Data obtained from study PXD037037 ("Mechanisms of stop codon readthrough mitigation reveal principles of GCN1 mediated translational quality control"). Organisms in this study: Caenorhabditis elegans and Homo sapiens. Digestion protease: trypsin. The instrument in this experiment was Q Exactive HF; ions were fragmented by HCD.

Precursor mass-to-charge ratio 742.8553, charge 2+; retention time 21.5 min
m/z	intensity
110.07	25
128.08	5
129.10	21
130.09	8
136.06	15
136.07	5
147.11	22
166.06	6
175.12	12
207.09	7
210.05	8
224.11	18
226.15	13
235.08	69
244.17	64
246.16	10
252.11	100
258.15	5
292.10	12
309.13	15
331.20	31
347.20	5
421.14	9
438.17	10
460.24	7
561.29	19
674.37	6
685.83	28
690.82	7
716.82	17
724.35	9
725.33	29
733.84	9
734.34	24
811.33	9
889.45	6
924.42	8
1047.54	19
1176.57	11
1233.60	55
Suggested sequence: NHGEGTSQITESPK 99%
Elemental formula: C60H97N19O25 | Theoretical neutral mass: 1483.6903 Da | Error: +3.9 ppm | Intensity explained: 82% | Backbone bonds with an ion: 11 of 13 | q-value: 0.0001 | Protein: Uncharacterized protein (C46A5.6, Q18650) | Order not shown by the fragments: G5-T6, S7-Q8
Explained peaks:
- y1+, 147.11
- y2+, 244.17
- y3+, 331.20
- y4+, 460.24
- y5+, 561.29
- y6+, 674.37
- y8+, 889.45
- y10+, 1047.54
- y11+, 1176.57
- y12+, 1233.60
- y13++, 685.83
- b2+, 252.11
- b3+, 309.13
- b4+, 438.17
- b8+, 811.33
- b9+, 924.42
- y1-H2O+, 129.10
- y1-NH3+, 130.09
- y2-H2O+, 226.15
- b2-NH3+, 235.08
- b3-NH3+, 292.10
- b4-NH3+, 421.14
- a2+, 224.11
- precursor-H2O++, 733.84
- precursor-NH3++, 734.34
- imm H, 110.07